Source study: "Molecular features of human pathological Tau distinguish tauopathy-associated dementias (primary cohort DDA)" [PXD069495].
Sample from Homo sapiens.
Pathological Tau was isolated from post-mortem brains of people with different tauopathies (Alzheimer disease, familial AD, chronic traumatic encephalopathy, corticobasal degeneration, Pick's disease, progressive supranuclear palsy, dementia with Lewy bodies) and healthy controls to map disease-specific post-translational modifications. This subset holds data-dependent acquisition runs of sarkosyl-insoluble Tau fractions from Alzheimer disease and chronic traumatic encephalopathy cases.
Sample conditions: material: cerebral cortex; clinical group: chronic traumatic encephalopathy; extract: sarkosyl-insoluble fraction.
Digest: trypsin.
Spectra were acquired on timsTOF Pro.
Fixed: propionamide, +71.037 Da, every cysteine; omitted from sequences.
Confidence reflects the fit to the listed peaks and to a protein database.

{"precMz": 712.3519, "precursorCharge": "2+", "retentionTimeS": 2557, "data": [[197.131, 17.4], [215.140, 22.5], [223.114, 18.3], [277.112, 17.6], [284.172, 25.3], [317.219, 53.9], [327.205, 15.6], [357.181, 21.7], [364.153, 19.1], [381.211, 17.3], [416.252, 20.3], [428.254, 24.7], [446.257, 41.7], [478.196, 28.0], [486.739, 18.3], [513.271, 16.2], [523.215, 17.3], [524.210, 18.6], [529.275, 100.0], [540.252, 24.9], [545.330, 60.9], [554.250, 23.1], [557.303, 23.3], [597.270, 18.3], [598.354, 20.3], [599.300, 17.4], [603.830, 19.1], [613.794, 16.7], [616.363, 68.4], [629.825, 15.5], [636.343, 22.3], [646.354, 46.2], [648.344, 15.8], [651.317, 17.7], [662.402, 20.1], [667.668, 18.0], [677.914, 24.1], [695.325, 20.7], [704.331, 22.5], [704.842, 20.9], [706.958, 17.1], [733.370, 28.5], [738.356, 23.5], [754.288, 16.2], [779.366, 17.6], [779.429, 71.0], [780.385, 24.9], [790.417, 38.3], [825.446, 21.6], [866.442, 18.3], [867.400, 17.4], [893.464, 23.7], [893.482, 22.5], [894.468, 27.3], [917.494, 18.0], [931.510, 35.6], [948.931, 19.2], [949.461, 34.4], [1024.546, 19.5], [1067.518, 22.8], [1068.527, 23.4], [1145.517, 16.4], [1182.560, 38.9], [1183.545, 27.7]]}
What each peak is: 779.429 y7+ | 616.363 y6+ | 545.330 y5+ | 317.219 y3+ | 446.257 y4+ | 428.254 y4-H2O+ | 893.464 y8+ | 1068.527 y9+ iso1 | 1067.518 y9+ | 215.140 a2+ | 357.181 b3+ | 598.354 y6-H2O+ | 381.211 y7-H2O++
Top hit: LENCNYAVELGK
Conf.: medium
Lower-ranked matches: IENCNYAVELGK [very low]